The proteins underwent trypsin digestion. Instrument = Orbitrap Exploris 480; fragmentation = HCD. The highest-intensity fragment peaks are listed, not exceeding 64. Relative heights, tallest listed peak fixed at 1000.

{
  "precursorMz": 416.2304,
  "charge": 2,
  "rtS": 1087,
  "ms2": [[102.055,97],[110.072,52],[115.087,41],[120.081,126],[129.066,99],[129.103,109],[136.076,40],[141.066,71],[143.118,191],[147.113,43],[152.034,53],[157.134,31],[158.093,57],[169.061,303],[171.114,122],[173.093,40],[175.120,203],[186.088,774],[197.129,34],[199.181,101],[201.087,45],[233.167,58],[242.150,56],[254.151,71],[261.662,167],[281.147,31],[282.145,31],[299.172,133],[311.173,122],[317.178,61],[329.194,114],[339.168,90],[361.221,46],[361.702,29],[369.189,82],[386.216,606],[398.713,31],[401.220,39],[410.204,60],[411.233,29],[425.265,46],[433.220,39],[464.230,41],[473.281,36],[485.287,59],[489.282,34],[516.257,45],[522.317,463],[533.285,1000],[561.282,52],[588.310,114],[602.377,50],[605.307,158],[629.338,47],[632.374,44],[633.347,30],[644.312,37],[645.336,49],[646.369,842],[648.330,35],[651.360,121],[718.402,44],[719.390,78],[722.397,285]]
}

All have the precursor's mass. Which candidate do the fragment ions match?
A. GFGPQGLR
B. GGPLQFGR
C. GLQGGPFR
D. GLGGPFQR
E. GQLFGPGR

E, GQLFGPGR. Compare the matched b and y ions: 2 for A, 1 for B, 4 for C, 2 for D and 7 for E.

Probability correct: 99%
Peak identities: 175.120 (y1 +R), 329.194 (y3 +PG), 386.216 (y4 +G), 533.285 (y5 +F), 646.369 (y6 +L), 186.088 (b2 +GQ), 299.172 (b3 +L), 369.189 (y4-NH3), 516.257 (y5-NH3), 629.338 (y6-NH3), 169.061 (b2-NH3), 282.145 (b3-NH3), 158.093 (a2), 242.150 (int(QL)), 120.081 (immonium F)
Likely interfering peptide: EGGLAVAEPLHR/3 at m/z 416.90, with 425.265 (y3), 522.317 (y4), 651.360 (y5), 722.397 (y6)